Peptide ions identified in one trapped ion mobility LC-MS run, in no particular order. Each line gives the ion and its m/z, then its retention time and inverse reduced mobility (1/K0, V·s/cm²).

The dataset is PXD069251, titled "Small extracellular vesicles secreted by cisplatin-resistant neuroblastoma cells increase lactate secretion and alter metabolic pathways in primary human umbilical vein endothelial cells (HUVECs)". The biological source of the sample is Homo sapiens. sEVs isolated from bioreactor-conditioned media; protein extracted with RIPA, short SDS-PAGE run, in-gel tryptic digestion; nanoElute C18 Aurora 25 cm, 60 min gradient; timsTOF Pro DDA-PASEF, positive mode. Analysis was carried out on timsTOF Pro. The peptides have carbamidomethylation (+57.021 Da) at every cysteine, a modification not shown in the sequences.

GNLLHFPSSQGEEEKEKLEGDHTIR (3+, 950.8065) RT 24.2 min; 1/K0 = 0.994
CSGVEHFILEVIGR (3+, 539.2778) RT 49.2 min; 1/K0 = 0.789
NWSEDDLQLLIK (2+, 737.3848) RT 45.7 min; 1/K0 = 1.018
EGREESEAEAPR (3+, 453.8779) RT 7.8 min; 1/K0 = 0.769
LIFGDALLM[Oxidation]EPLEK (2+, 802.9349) RT 48.7 min; 1/K0 = 1.081
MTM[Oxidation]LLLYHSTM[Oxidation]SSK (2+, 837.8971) RT 24.0 min; 1/K0 = 1.140
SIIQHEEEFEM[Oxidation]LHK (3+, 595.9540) RT 22.3 min; 1/K0 = 0.853
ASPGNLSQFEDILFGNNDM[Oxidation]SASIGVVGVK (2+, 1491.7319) RT 56.2 min; 1/K0 = 1.386
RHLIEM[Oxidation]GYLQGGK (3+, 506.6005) RT 14.7 min; 1/K0 = 0.786
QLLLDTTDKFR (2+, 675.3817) RT 28.9 min; 1/K0 = 1.005
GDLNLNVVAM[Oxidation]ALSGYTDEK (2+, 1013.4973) RT 51.7 min; 1/K0 = 1.192
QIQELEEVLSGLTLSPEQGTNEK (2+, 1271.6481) RT 54.0 min; 1/K0 = 1.375
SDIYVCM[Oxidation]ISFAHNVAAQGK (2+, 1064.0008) RT 32.4 min; 1/K0 = 1.261
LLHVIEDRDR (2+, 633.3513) RT 14.1 min; 1/K0 = 0.956
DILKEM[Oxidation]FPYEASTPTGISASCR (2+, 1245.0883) RT 36.1 min; 1/K0 = 1.257
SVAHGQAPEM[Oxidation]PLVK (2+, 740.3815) RT 13.2 min; 1/K0 = 1.008
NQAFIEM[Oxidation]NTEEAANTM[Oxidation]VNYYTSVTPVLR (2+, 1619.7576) RT 43.2 min; 1/K0 = 1.387
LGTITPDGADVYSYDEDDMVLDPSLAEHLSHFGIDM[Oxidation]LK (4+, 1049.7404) RT 53.5 min; 1/K0 = 1.145
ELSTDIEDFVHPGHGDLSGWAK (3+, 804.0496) RT 41.2 min; 1/K0 = 0.948
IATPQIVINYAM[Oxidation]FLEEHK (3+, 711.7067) RT 50.5 min; 1/K0 = 0.955
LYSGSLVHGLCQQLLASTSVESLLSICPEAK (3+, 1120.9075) RT 56.7 min; 1/K0 = 1.351
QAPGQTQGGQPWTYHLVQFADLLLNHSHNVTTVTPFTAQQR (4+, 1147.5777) RT 56.6 min; 1/K0 = 1.197
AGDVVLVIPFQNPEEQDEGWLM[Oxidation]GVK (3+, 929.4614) RT 54.6 min; 1/K0 = 1.011
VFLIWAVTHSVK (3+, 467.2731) RT 43.6 min; 1/K0 = 0.804
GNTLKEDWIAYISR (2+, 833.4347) RT 38.5 min; 1/K0 = 1.076
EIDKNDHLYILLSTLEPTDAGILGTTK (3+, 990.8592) RT 51.3 min; 1/K0 = 1.055
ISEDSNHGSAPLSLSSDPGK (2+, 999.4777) RT 20.0 min; 1/K0 = 1.129
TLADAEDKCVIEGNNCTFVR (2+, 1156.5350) RT 27.6 min; 1/K0 = 1.238
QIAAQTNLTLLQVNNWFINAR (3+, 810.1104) RT 55.6 min; 1/K0 = 1.045
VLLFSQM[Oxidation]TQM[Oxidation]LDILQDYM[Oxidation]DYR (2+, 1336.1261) RT 52.1 min; 1/K0 = 1.329
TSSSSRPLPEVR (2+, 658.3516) RT 12.4 min; 1/K0 = 0.958
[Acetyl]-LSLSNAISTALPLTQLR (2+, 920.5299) RT 56.1 min; 1/K0 = 1.153
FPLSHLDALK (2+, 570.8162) RT 30.0 min; 1/K0 = 0.899
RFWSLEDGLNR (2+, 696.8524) RT 32.0 min; 1/K0 = 0.969
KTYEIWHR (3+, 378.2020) RT 13.9 min; 1/K0 = 0.703
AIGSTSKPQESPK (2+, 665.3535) RT 9.1 min; 1/K0 = 1.019